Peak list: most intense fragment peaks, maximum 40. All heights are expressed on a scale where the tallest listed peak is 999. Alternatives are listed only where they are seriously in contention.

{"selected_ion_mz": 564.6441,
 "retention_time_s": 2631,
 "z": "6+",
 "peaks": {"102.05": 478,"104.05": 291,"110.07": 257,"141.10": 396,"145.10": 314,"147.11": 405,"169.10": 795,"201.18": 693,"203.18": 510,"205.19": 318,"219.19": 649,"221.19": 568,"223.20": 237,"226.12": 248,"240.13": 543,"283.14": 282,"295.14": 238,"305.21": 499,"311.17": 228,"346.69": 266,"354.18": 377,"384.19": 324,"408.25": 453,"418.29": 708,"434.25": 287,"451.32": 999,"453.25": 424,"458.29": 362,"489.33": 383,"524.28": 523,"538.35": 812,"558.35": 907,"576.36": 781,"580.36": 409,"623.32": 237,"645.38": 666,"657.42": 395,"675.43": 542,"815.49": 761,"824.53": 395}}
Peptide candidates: {"[iTRAQ8plex]-LASVPAGGAVAVSAAPGSAAPAAGSAPAAAEEK[iTRAQ8plex]": "60%"}
Labelled peaks:
* 451.32 = y1
* 580.36 = y2
* 418.29 = b1
* 489.33 = b2
* 576.36 = b3
* 675.43 = b4
* 346.69 = y3-NH3++
* 453.25 = y6-NH3++
* 558.35 = b3-H2O
* 657.42 = b4-H2O
* 226.12 = int(PAG)
* 240.13 = int(AAP)
* 283.14 = int(PAGG)
* 311.17 = int(AAPA)
* 354.18 = int(PAGGA)
* 384.19 = int(PGSAA)
* 102.05 = imm E
* 305.21 = intact tag

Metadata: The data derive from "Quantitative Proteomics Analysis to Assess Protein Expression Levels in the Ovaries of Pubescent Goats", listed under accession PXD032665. This one is from Capra hircus. The digesting enzyme was trypsin. Mass spectrometer used: Q Exactive HF.